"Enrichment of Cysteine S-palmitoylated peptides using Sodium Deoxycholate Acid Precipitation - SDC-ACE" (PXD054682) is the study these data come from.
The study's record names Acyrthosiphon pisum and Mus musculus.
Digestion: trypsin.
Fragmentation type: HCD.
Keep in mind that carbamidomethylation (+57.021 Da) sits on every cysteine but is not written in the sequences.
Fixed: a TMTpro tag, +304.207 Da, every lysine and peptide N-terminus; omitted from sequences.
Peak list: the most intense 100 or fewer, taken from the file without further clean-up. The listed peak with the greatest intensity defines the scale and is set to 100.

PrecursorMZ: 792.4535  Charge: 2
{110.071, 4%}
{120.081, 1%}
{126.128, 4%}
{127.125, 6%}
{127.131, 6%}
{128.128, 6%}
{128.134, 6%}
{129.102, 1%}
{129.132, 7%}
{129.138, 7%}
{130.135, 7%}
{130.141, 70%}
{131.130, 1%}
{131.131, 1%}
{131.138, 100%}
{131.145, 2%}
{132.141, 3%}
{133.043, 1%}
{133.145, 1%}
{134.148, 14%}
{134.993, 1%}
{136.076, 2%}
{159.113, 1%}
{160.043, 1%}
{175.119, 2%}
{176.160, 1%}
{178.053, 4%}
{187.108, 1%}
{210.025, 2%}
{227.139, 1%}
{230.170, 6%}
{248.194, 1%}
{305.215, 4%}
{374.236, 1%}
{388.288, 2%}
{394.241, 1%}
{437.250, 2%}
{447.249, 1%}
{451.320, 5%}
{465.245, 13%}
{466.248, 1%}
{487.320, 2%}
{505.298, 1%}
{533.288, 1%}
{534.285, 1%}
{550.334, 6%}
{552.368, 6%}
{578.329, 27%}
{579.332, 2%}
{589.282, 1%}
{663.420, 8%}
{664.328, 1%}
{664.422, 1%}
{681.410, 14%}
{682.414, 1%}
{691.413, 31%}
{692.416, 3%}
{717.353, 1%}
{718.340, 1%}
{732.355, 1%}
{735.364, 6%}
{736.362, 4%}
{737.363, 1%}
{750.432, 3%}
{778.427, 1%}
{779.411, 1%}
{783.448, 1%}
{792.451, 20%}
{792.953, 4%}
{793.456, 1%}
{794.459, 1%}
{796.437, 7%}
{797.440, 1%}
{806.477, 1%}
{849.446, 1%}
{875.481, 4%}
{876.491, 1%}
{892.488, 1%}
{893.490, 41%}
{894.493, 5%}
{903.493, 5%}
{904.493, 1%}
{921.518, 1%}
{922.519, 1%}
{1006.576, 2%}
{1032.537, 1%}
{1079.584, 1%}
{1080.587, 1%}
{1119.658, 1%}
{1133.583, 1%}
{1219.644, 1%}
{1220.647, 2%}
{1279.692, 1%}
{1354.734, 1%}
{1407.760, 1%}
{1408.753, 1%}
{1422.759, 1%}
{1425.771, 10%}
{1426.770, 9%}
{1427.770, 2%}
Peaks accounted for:
451.32: y1
552.37: y2
681.41: y3
796.44: y4
893.49: y5
447.25: y5^2+
1006.58: y6
1119.66: y7
465.25: b1
578.33: b2
691.41: b3
903.49: b5
1032.54: b6
1133.58: b7
778.43: y4-H2O
779.41: y4-NH3
875.48: y5-H2O
437.25: a1
550.33: a2
663.42: a3
783.45: parent-H2O^2+
792.45: parent^2+
133.04: imm C(cam)
305.22: whole tag
126.13: reporter
127.13: reporter
127.13: reporter
128.13: reporter
128.13: reporter
129.13: reporter
129.14: reporter
130.14: reporter
130.14: reporter
131.13: reporter
131.14: reporter
131.15: reporter
132.14: reporter
133.15: reporter
134.15: reporter
466.25: b1 13C
579.33: b2 13C
664.42: a3 13C
682.41: y3 13C
692.42: b3 13C
792.95: parent^2+ 13C
793.46: parent^2+ 13C2
797.44: y4 13C
876.49: y5-H2O 13C
894.49: y5 13C
904.49: b5 13C
ID: CIIPN(deam)ETK
ID confidence: 50%
Alternatives: CLIPN(deam)ETK (confidence 50%)
Measured neutral mass: 1582.892 Da